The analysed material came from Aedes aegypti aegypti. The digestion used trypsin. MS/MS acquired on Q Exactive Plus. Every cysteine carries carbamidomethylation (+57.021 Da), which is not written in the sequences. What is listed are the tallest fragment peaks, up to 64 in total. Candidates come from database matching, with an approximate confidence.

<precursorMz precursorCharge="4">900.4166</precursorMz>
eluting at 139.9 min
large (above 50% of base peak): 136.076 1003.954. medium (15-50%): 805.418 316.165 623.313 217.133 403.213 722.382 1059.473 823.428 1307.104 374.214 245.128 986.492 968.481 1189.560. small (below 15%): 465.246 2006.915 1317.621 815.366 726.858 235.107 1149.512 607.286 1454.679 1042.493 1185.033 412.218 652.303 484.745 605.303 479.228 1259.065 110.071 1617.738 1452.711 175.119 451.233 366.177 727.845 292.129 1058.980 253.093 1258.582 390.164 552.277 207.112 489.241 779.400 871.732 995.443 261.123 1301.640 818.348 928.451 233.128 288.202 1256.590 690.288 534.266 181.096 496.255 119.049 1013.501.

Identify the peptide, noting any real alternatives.
HDLVSAVTYPFAYQPYEYHQFNLYYDAQR
Match probability: 0.90

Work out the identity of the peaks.
Imm-H = 110.07 | Imm-Y = 136.08 | y_1 = 175.12 | int(AY-CO) = 207.11 | int(PF-CO) = 217.13 | b_4++ = 233.13 | int(AY) = 235.11 | int(PF) = 245.13 | b_2 = 253.09 | int(YP) = 261.12 | int(YQ) = 292.13 | int(PFA) = 316.17 | b_3 = 366.18 | y_3 = 374.21 | int(PYE) = 390.16 | b_8-H2O++ = 403.21 | b_8++ = 412.22 | b_4 = 465.25 | int(YPFA) = 479.23 | b_9-H2O++ = 484.75 | y_4 = 489.24 | b_5-H2O = 534.27 | b_5 = 552.28 | b_6-H2O = 605.30 | int(PFAYQ) = 607.29 | b_6 = 623.31 | y_5 = 652.30 | int(PYEYH) = 690.29 | b_7 = 722.38 | y_11++ = 727.85 | b_8-H2O = 805.42 | y_6 = 815.37 | int(PYEYHQ) = 818.35 | b_8 = 823.43 | y_20+++ = 871.73 | y_7 = 928.45 | b_9-H2O = 968.48 | b_9 = 986.49 | y_15-NH3++ = 995.44 | y_15++ = 1003.95 | y_8 = 1042.49 | y_16-H2O++ = 1058.98 | y_16-NH3++ = 1059.47 | y_17++ = 1149.51 | y_18++ = 1185.03 | y_9 = 1189.56 | b_12 = 1301.64 | y_20++ = 1307.10 | y_10 = 1317.62 | y_11 = 1454.68 | y_12 = 1617.74 | y_15 = 2006.92

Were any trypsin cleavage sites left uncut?
No, none.